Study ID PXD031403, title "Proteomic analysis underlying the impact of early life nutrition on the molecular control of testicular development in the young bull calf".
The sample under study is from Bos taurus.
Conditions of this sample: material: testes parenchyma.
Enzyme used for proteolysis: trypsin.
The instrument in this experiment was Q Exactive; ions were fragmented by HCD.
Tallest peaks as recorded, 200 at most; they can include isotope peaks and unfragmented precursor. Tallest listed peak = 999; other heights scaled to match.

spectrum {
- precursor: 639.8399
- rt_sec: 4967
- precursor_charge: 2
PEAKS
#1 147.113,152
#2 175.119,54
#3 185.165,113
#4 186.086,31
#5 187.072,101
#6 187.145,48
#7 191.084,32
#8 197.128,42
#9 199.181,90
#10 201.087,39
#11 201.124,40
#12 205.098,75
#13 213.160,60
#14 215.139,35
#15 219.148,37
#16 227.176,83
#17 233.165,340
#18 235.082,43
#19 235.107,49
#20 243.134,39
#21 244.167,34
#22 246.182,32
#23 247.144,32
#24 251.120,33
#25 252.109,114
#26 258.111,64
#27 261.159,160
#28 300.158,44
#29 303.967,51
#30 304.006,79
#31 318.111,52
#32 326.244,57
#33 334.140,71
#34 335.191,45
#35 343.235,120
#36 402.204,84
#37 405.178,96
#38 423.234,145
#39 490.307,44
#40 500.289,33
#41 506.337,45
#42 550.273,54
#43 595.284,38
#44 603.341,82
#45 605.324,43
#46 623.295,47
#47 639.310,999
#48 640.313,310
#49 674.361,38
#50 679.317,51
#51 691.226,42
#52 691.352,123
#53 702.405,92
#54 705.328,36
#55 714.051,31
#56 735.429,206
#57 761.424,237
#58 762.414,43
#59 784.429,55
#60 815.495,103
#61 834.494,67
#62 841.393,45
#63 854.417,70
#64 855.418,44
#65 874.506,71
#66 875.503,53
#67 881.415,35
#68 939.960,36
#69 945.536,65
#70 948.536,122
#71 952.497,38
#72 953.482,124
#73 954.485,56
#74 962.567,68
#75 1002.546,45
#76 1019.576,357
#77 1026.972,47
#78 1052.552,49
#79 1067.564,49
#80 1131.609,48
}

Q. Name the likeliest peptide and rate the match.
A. FGEAIGVDFPVK, 0.99

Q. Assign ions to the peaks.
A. 147.113 (y(1)); 205.098 (b(2)); 246.182 (y(2)); 334.140 (b(3)); 343.235 (y(3)); 405.178 (b(4)); 490.307 (y(4)); 605.324 (y(5)); 674.361 (b(7)); 761.424 (y(7)); 874.506 (y(8)); 875.503 (y(8) M+1); 945.536 (y(9)); 1131.609 (y(11))
Looks chimeric with: FLANVSTVLTSK, charge 2, m/z 640.37; its peaks: 261.159 (b(2)); 335.191 (y(3)); 735.429 (y(7)); 834.494 (y(8)); 948.536 (y(9)); 1019.576 (y(10))